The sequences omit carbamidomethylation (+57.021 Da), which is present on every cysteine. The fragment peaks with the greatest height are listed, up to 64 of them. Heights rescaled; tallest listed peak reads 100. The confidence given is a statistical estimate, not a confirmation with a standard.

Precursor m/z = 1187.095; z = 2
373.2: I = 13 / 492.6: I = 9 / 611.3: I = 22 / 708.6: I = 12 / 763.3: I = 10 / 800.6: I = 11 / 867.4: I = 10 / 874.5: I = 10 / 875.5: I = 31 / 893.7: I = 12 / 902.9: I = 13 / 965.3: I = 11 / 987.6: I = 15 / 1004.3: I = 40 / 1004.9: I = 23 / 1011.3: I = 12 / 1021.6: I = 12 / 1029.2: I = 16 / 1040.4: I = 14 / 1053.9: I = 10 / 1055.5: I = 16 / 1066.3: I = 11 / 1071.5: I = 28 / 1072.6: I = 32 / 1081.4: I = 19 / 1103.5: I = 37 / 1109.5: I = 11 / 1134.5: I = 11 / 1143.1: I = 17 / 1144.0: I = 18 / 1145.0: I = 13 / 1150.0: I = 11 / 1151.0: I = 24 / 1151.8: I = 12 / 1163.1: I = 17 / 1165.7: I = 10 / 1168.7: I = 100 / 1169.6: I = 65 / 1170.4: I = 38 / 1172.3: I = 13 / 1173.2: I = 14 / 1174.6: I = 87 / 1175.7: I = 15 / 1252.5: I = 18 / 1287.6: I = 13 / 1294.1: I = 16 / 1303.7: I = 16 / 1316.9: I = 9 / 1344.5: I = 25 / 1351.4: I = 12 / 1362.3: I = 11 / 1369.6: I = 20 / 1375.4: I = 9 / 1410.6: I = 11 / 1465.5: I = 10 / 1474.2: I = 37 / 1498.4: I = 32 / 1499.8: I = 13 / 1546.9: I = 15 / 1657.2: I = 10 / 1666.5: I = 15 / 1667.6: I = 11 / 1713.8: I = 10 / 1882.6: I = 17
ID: GGITDYSSTFGIAVEPIATTASSK, 90%
PTMs: none
Theoretical neutral mass: 2372.1747 Da
Intensity explained: 28%
From protein: Cell wall mannoprotein PIR1 (PIR1, Q03178)
Residues whose order the peaks leave open: G1-F10, P16-K24
Marked peaks:
y9: 875.5
y10: 1004.3
y11: 1103.5
y12: 1174.6
y13: 1287.6
y14: 1344.5
b10: 1029.2
b14: 1369.6
b15: 1498.4
b8-H2O: 763.3
b10-H2O: 1011.3
b13-H2O: 1252.5
y12 iso1: 1175.7

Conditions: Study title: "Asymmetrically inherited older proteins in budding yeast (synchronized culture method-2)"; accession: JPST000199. The sample originates from Saccharomyces cerevisiae. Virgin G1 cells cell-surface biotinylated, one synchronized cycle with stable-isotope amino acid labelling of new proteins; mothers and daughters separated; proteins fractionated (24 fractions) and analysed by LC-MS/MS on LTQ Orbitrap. Sample details: run type: fraction series; material: mother cells; time: one synchronized cell cycle from virgin G1 cells; fraction: 3. Enzyme: trypsin. Data were collected on LTQ Orbitrap. Fragments were measured at unit resolution, so match them within 0.5 m/z.